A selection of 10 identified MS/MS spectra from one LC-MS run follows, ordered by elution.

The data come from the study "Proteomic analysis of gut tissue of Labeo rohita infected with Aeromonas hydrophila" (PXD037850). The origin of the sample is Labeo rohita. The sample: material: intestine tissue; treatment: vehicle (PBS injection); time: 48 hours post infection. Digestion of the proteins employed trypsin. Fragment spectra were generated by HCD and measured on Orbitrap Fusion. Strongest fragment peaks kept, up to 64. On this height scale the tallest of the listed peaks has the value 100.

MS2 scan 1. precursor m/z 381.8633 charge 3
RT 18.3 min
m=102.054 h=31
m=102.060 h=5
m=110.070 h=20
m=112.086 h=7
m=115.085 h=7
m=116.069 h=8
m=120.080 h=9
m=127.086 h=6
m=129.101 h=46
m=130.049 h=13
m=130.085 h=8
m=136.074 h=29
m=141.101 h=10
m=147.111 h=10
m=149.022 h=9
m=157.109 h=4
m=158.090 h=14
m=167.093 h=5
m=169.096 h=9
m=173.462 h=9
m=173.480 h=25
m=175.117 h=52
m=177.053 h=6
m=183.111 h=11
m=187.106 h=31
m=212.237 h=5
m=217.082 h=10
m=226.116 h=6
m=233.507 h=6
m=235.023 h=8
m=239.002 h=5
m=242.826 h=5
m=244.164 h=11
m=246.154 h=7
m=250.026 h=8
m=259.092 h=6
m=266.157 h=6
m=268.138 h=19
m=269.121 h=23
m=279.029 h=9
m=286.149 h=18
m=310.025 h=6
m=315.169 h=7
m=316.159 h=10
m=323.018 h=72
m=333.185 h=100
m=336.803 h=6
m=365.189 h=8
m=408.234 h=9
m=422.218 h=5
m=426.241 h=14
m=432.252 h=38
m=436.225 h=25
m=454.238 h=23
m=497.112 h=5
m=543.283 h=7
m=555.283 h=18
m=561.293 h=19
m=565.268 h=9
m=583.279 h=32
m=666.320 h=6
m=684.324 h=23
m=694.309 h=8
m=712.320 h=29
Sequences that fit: {"ERPAEEVSAR": "99%"}
Fragment matches: 102.054 -> a1, 112.086 -> imm R-NH3, 141.101 -> int PA-CO, 157.109 -> y1-H2O, 158.090 -> y1-NH3, 167.093 -> y3++, 169.096 -> int PA, 175.117 -> y1, 187.106 -> int VS, 246.154 -> y2, 259.092 -> int EE, 268.138 -> b2-H2O, 269.121 -> b2-NH3, 286.149 -> b2, 316.159 -> y3-NH3, 333.185 -> y3, 365.189 -> b3-H2O, 426.241 -> a4, 432.252 -> y4, 436.225 -> b4-H2O, 454.238 -> b4, 543.283 -> y5-H2O, 555.283 -> a5, 561.293 -> y5, 565.268 -> b5-H2O, 583.279 -> b5, 684.324 -> a6, 694.309 -> b6-H2O, 712.320 -> b6

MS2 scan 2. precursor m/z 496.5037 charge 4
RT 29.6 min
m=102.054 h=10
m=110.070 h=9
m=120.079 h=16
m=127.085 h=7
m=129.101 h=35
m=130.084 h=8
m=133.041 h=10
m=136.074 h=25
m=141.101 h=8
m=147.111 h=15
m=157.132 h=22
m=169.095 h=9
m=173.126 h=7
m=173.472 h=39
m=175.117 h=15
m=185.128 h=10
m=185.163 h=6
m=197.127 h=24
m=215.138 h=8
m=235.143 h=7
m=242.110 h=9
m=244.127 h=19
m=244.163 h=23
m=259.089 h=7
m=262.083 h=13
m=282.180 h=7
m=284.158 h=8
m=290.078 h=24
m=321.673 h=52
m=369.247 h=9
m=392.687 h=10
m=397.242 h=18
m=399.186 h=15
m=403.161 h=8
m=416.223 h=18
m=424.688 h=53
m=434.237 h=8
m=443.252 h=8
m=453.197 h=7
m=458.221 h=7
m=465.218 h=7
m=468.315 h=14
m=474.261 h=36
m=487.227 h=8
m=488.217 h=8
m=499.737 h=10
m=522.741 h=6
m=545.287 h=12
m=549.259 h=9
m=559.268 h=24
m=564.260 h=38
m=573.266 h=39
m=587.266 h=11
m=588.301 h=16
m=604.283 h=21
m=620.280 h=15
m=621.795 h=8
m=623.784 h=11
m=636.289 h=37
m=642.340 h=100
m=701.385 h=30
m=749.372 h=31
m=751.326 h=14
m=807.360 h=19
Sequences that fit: {"KEEEAKAEETPVPAETPK": "99%"}
Fragment matches: 102.054 -> imm E, 129.101 -> y1-H2O, 130.084 -> y1-NH3, 147.111 -> y1, 244.163 -> y2, 321.673 -> y6++, 399.186 -> int PAET, 458.221 -> b8++, 522.741 -> b9++, 545.287 -> y5, 559.268 -> a5, 564.260 -> b10-H2O++, 573.266 -> b10++, 587.266 -> b5, 621.795 -> b11++, 642.340 -> y6

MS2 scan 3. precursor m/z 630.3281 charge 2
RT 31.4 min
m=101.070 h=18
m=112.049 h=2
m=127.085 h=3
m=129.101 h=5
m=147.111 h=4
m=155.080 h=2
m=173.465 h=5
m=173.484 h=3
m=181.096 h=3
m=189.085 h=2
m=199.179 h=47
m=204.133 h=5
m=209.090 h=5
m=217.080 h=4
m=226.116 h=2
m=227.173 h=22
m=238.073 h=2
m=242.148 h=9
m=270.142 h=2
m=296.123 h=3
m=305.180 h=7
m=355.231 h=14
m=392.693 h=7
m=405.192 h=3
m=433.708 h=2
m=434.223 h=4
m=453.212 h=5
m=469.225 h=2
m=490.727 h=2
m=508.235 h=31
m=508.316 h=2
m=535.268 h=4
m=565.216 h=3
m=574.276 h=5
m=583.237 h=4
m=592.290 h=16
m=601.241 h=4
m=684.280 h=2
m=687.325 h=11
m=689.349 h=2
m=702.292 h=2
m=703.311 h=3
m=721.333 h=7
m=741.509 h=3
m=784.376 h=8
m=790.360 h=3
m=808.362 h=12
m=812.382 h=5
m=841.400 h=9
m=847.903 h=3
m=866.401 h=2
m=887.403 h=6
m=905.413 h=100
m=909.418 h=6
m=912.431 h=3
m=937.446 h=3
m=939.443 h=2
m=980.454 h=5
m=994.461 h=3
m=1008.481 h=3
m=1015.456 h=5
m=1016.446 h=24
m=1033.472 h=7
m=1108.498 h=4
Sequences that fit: {"IIQPSEGTETGK": "99%"}
Fragment matches: 101.070 -> imm Q, 129.101 -> y1-H2O, 147.111 -> y1, 189.085 -> int SE-CO, 199.179 -> a2, 204.133 -> y2, 217.080 -> int SE, 226.116 -> int QP, 227.173 -> b2, 242.148 -> int IQ, 305.180 -> y3, 355.231 -> b3, 434.223 -> y4, 453.212 -> y9++, 508.235 -> y10-H2O++, 535.268 -> y5, 574.276 -> y6-H2O, 592.290 -> y6, 601.241 -> int PSEGTE, 721.333 -> y7, 808.362 -> y8, 887.403 -> y9-H2O, 905.413 -> y9, 1015.456 -> y10-H2O, 1016.446 -> y10-NH3, 1033.472 -> y10

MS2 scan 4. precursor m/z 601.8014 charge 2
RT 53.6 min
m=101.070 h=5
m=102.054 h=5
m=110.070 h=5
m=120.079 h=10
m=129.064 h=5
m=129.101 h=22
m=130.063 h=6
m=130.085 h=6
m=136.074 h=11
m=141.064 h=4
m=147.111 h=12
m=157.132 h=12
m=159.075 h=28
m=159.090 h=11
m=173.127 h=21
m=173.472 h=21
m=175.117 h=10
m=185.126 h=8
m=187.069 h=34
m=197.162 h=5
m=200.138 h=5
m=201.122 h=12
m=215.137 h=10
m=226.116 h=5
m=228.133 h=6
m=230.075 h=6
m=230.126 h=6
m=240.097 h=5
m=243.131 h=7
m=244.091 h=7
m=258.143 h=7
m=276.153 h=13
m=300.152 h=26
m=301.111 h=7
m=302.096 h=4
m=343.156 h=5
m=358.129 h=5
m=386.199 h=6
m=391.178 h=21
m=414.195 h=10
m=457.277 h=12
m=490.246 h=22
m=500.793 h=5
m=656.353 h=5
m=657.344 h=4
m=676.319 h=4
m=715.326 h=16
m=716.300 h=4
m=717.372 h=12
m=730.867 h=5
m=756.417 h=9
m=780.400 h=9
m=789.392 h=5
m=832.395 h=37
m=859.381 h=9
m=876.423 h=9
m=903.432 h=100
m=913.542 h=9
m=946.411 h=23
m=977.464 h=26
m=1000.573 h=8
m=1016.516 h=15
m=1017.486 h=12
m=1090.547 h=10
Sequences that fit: {"DAIADNIVDEK": "99%"}
Fragment matches: 102.054 -> imm E, 129.101 -> y1-H2O, 130.085 -> y1-NH3, 147.111 -> y1, 157.132 -> int AI-CO, 159.075 -> a2, 185.126 -> int AI, 187.069 -> b2, 200.138 -> int NI-CO, 228.133 -> int NI, 230.075 -> int DN, 258.143 -> y2-H2O, 276.153 -> y2, 300.152 -> b3, 301.111 -> int ADN, 343.156 -> int DNI, 391.178 -> y3, 414.195 -> int IADN, 490.246 -> y4, 717.372 -> y6, 832.395 -> y7, 903.432 -> y8, 1016.516 -> y9

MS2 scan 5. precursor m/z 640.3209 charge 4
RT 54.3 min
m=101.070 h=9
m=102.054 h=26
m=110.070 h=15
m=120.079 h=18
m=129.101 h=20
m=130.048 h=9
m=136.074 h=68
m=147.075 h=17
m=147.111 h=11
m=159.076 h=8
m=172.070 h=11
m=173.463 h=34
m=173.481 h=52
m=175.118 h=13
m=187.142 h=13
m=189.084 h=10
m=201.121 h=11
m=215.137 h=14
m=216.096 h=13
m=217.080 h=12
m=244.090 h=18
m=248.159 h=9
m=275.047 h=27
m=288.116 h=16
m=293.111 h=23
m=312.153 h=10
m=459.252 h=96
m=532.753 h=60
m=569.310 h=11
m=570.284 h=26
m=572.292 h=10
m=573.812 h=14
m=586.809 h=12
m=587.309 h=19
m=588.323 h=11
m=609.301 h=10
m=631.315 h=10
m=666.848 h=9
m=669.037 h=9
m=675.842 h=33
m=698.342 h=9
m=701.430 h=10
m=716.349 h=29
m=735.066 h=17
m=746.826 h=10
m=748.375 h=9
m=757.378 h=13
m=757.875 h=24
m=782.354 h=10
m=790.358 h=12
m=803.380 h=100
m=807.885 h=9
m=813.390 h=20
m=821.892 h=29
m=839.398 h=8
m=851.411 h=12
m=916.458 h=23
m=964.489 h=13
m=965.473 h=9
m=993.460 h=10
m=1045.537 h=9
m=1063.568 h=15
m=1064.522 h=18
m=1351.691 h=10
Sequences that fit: {"EEIHKDVLVTGEYEISEQPNTK": "99%"}
Fragment matches: 101.070 -> imm Q, 102.054 -> a1, 110.070 -> imm H, 129.101 -> y1-H2O, 136.074 -> imm Y, 147.111 -> y1, 159.076 -> int TG, 189.084 -> int SE-CO, 201.121 -> int VT, 216.096 -> int NT, 217.080 -> int SE, 248.159 -> y2, 288.116 -> int TGE, 293.111 -> int EY, 459.252 -> y4, 570.284 -> y5-NH3, 573.812 -> b10-H2O++, 587.309 -> y5, 666.848 -> b12-H2O++, 675.842 -> b12++, 698.342 -> y6-H2O, 716.349 -> y6, 748.375 -> b13-H2O++, 757.378 -> b13++, 757.875 -> b13++ 13C, 803.380 -> y7, 813.390 -> b14-NH3++, 821.892 -> b14++, 851.411 -> b7, 916.458 -> y8, 964.489 -> b8, 1063.568 -> b9

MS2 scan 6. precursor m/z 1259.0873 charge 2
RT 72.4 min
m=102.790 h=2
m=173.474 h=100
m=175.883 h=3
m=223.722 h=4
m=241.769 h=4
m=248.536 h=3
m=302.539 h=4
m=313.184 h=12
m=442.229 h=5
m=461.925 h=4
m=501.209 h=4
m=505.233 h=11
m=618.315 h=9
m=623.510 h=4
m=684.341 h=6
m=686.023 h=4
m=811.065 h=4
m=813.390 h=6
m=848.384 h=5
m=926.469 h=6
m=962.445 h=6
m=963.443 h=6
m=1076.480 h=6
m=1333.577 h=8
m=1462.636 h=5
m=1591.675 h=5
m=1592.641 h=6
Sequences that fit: {"IAQLEEELEEEQNNTELTNDR": "90%"}
Fragment matches: 313.184 -> b3, 442.229 -> int AQLE, 505.233 -> y4, 618.315 -> y5, 684.341 -> b6, 813.390 -> b7, 926.469 -> b8, 962.445 -> y8, 963.443 -> y8 13C, 1076.480 -> y9, 1333.577 -> y11, 1462.636 -> y12, 1591.675 -> y13

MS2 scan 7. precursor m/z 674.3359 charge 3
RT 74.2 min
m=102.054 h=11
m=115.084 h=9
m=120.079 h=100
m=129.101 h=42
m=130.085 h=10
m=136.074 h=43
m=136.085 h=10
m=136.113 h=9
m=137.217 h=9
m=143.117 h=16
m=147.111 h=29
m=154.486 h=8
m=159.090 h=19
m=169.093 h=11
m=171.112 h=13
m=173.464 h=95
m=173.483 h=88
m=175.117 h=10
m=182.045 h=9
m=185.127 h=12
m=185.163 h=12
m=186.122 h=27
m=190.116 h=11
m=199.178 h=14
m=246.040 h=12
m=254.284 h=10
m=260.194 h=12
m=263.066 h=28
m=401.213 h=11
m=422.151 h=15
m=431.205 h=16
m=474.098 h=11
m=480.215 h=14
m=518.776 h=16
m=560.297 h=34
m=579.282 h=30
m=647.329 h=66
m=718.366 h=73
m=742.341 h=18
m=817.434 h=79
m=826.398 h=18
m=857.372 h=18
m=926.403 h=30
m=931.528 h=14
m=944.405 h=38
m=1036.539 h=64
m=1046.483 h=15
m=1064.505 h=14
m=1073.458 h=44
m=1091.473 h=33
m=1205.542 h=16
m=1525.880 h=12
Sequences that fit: {"NDHLVYDSFIVASGENLK": "99%"}
Fragment matches: 102.054 -> imm E, 120.079 -> imm F, 129.101 -> y1-H2O, 130.085 -> y1-NH3, 136.074 -> imm Y, 143.117 -> int VA-CO, 147.111 -> y1, 171.112 -> int VA, 260.194 -> y2, 480.215 -> b4, 560.297 -> y5, 579.282 -> b5, 647.329 -> y6, 718.366 -> y7, 742.341 -> b6, 817.434 -> y8, 857.372 -> b7, 944.405 -> b8, 1073.458 -> b9-H2O, 1091.473 -> b9

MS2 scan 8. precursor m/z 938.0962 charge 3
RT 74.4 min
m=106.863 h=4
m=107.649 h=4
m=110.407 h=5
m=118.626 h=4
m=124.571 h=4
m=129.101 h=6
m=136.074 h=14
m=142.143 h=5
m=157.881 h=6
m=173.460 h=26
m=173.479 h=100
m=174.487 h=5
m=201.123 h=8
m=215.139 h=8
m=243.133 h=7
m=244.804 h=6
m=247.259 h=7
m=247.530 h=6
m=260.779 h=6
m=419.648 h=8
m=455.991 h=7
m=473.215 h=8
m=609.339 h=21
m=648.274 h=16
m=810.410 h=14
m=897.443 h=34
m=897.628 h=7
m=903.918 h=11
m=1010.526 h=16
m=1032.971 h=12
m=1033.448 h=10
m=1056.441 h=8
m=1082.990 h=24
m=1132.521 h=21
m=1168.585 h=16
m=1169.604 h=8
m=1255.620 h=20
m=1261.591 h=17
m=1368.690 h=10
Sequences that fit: {"LSGC[+57.0215]MVTEEGC[+57.0215]GYLSSALSSNPSHLR": "90%"}
Fragment matches: 136.074 -> imm Y, 201.123 -> b2, 609.339 -> y5, 648.274 -> b6, 810.410 -> y7, 897.443 -> y8, 1010.526 -> y9, 1082.990 -> y20++, 1132.521 -> y21++, 1168.585 -> y11, 1255.620 -> y12, 1368.690 -> y13

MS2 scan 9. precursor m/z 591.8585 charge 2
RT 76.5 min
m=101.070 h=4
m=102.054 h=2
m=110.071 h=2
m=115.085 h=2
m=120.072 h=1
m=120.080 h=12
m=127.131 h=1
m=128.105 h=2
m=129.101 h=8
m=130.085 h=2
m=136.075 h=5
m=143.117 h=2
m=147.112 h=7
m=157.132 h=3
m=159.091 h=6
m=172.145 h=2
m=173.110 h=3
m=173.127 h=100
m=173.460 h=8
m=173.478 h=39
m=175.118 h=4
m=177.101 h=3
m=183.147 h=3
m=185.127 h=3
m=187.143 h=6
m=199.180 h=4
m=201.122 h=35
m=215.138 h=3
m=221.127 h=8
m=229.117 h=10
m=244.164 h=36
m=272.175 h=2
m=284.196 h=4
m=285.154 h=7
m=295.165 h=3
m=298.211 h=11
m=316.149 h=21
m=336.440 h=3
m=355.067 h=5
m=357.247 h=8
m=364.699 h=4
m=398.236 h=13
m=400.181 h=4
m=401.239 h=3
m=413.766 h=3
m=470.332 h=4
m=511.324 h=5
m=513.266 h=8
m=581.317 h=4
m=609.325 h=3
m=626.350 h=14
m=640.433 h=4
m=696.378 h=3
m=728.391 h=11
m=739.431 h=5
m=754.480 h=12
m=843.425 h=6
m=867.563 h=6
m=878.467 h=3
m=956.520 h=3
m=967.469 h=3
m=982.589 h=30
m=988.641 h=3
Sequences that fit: {"TVDINGLLIPK": "99%"}
Fragment matches: 129.101 -> y1-H2O, 130.085 -> y1-NH3, 147.112 -> y1, 173.127 -> a2, 201.122 -> b2, 229.117 -> int DI, 244.164 -> y2, 284.196 -> int GLL, 285.154 -> int ING, 316.149 -> b3, 357.247 -> y3, 398.236 -> int INGL, 400.181 -> int DING, 470.332 -> y4, 640.433 -> y6, 754.480 -> y7, 867.563 -> y8, 982.589 -> y9

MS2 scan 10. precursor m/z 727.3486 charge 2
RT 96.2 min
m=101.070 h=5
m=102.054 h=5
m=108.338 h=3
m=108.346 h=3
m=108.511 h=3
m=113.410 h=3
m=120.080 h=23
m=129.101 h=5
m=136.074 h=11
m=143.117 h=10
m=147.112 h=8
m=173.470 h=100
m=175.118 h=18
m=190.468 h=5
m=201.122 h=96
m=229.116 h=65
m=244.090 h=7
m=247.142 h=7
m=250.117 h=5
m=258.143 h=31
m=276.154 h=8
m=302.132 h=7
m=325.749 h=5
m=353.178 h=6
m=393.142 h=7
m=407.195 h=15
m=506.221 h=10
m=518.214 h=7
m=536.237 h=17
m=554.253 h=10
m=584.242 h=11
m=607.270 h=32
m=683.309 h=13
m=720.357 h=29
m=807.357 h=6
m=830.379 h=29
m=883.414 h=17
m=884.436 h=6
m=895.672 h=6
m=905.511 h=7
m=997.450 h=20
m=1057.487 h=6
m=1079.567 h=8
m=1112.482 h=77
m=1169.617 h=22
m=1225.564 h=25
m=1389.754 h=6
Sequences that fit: {"DLIDNYLAEMEK": "99%"}
Fragment matches: 102.054 -> imm E, 129.101 -> y1-H2O, 136.074 -> imm Y, 147.112 -> y1, 201.122 -> a2, 229.116 -> b2, 258.143 -> y2-H2O, 276.154 -> y2, 407.195 -> y3, 506.221 -> int IDNY, 536.237 -> y4, 607.270 -> y5, 720.357 -> y6, 830.379 -> b7-NH3, 883.414 -> y7, 997.450 -> y8, 1112.482 -> y9, 1225.564 -> y10